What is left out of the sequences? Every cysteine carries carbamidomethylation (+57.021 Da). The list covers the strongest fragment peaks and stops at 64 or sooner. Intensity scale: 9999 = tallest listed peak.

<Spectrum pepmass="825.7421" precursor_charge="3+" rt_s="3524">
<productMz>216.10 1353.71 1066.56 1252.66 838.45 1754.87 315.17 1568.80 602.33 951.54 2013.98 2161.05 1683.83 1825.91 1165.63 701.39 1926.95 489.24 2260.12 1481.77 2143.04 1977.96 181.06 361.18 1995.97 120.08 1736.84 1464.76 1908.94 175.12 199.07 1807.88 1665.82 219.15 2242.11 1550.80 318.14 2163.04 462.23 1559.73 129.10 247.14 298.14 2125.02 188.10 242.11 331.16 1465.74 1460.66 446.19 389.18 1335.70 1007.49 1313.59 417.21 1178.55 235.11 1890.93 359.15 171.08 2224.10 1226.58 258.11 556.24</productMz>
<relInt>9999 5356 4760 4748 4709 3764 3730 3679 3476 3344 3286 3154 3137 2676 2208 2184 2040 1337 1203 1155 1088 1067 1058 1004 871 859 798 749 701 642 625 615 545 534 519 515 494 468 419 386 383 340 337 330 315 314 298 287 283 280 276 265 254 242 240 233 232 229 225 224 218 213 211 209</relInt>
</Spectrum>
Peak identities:
- y1, 175.12
- y3, 361.18
- y4, 489.24
- y5, 602.33
- y6, 701.39
- y7, 838.45
- y8, 951.54
- y9, 1066.56
- y10, 1165.63
- y11, 1252.66
- y12, 1353.71
- y13, 1481.77
- y14, 1568.80
- y15, 1683.83
- y16, 1754.87
- y17, 1825.91
- y18, 1926.95
- y19, 2013.98
- y19^2+, 1007.49
- y20, 2161.05
- y21, 2260.12
- b2, 216.10
- b3, 315.17
- b4, 462.23
- y12-H2O, 1335.70
- y14-H2O, 1550.80
- y15-H2O, 1665.82
- y16-H2O, 1736.84
- y17-H2O, 1807.88
- y18-H2O, 1908.94
- y19-H2O, 1995.97
- y20-H2O, 2143.04
- y21-H2O, 2242.11
- b2-NH3, 199.07
- b3-NH3, 298.14
- a2, 188.10
- internal-VF-CO, 219.15
- internal-FS, 235.11
- internal-VF, 247.14
- internal-AAD, 258.11
- internal-STAA, 331.16
- internal-TAAD, 359.15
- imm(F), 120.08
Peptide matches:
  SQVFSTAADSQTSVDIHVLQGER (confidence 99%)
Modified residues: none; Formula: C104H167N31O39; Precursor error: +0.3 ppm; Cleavages seen: 20 of 22; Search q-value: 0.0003; Neutral mass: 2474.204 Da; Order not fixed by the main ion series: S1-Q2, G21-E22

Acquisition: Protease used: trypsin. What were the spectra measured on? Orbitrap Exploris 480.